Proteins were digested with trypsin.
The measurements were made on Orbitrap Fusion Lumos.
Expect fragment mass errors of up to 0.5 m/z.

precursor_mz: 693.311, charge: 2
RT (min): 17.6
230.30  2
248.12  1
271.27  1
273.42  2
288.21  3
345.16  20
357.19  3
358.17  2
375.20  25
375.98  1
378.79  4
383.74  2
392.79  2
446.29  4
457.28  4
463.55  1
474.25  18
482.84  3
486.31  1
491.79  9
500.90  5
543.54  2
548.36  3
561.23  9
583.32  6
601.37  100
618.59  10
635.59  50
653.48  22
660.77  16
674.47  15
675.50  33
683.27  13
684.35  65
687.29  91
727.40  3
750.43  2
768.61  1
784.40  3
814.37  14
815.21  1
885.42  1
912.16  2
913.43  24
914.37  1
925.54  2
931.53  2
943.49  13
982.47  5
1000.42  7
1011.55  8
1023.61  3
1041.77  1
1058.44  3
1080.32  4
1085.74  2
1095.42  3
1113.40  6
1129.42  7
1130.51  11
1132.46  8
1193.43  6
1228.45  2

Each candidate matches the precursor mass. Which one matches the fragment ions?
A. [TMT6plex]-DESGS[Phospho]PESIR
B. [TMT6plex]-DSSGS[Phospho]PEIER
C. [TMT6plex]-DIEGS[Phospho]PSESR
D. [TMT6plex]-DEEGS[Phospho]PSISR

(A)

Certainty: confident, 99%
Matched peaks: y5 at 601.37, b5-H3PO4 at 687.29, parent-H2O 2+ at 684.35, y3 at 375.20, b7-H3PO4 at 913.43, b1 at 345.16, b2 at 474.25, y8-H3PO4 at 814.37, y9-H3PO4 at 943.49, b3 at 561.23, b7 at 1011.55, b8-H3PO4 at 1000.42, b9-H3PO4 at 1113.40, b9-H2O at 1193.43, y5-H2O at 583.32, b8-H2O at 1080.32, a2 at 446.29, y7-H3PO4 at 727.40, b6-H3PO4 at 784.40, y2 at 288.21, y3-H2O at 357.19, y6-H2O at 750.43, b7-H3PO4 M+1 at 914.37, y8-H3PO4 M+1 at 815.21